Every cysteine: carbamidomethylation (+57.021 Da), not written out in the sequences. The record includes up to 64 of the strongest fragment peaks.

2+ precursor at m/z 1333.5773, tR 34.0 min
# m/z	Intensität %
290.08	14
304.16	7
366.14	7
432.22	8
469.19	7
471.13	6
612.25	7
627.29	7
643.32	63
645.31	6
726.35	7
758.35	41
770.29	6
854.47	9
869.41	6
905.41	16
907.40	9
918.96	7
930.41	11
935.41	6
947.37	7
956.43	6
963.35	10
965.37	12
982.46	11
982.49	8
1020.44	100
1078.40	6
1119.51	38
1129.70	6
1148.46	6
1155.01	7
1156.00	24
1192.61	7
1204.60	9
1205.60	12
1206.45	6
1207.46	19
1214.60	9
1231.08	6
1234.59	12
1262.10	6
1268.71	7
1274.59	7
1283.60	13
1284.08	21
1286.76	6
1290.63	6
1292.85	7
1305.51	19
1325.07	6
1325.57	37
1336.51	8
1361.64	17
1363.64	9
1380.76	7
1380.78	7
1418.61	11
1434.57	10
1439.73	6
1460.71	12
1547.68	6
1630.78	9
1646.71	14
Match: EVEETDEMDQVELVDFDPNQER
ID confidence: firm
PTMs: none
Molecular formula: C110H168N28O47S
Theoretical neutral mass: 2665.1337 Da
Precursor mass error: +2.4 ppm
Explained intensity: 50%
Bonds covered: 14 of 21
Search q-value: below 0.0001
Protein match: DnaJ homolog subfamily A member 1 (Dnaja1, P63037)
Protein positions: 351-372
Species: Mus musculus
Measured neutral mass: 2665.140 Da
Interpreted peaks:
y(2) 304.16
y(3) 432.22
b(4)-H2O 469.19
y(5) 643.32
y(6) 758.35
y(7) 905.41
b(8) 963.35
y(16)++ 982.46
y(8) 1020.44
b(9) 1078.40
y(9) 1119.51
y(19)++ 1155.01
b(10) 1206.45
y(10)-H2O 1214.60
b(11) 1305.51
p-NH3++ 1325.07
y(11) 1361.64
b(12) 1434.57
y(12) 1460.71
b(14) 1646.71

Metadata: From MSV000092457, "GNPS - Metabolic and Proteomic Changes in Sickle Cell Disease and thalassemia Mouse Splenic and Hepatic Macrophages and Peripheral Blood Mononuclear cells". Taxon: Mus musculus. The sample: material: spleen macrophages; health: beta-thalassemia; genotype: Hbbth3/+ (heterozygous beta1/beta2 globin deletion). Enzymatic digestion was performed using trypsin. The spectra were recorded on timsTOF Pro 2.